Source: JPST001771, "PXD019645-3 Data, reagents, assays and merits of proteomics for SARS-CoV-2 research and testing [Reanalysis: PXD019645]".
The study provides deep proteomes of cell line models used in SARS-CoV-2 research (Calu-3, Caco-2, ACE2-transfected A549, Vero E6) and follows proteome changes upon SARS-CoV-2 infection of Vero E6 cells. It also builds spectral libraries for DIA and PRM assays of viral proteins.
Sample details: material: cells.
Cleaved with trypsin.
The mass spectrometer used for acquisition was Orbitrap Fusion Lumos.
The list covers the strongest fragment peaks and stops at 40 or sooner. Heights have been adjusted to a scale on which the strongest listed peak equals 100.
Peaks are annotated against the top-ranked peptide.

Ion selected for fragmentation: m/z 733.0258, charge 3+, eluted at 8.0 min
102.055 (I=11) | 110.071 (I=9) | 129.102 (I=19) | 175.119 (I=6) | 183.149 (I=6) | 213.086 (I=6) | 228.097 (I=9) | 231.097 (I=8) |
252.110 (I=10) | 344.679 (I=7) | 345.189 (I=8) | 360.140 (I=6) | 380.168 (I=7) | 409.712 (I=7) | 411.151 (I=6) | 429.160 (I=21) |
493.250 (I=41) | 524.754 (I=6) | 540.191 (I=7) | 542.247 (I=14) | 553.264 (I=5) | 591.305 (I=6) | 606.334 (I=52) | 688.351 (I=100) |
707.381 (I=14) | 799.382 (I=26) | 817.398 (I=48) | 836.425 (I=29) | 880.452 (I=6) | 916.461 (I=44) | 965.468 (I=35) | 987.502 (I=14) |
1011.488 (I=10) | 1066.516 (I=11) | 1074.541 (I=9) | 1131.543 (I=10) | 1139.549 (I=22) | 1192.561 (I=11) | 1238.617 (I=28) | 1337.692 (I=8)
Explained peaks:
591.305	y5
688.351	y6 +P
344.679	y6²⁺
817.398	y7 +E
916.461	y8 +V
987.502	y9 +A
1074.541	y10 +S
1131.543	y11 +G
252.110	b2 +HN
380.168	b3 +Q
493.250	b4 +I
606.334	b5 +I
707.381	b6 +T
836.425	b7 +E
965.468	b8 +E
1066.516	b9 +T
129.102	y1-H2O
799.382	y7-H2O
345.189	b6-H2O²⁺
409.712	b7-H2O²⁺
524.754	b9-H2O²⁺
553.264	b10-H2O²⁺
1192.561	b11-H2O
213.086	internal-TE-H2O
231.097	internal-TE
360.140	internal-TEE
429.160	internal-EPSD
542.247	internal-PSDEI
102.055	immonium E
110.071	immonium H
First choice: HNQIITEETGSAVEPSDEIK
Certainty: near certain
Not ruled out: none in contention
Molecular formula: C92H149N25O37 | Theoretical neutral mass: 2196.0546 Da | Mass error: +0.4 ppm | Matched intensity: 85% | Precursor neutral mass: 2196.056 Da | Residues the ladder does not order: H1-N2, S16-K20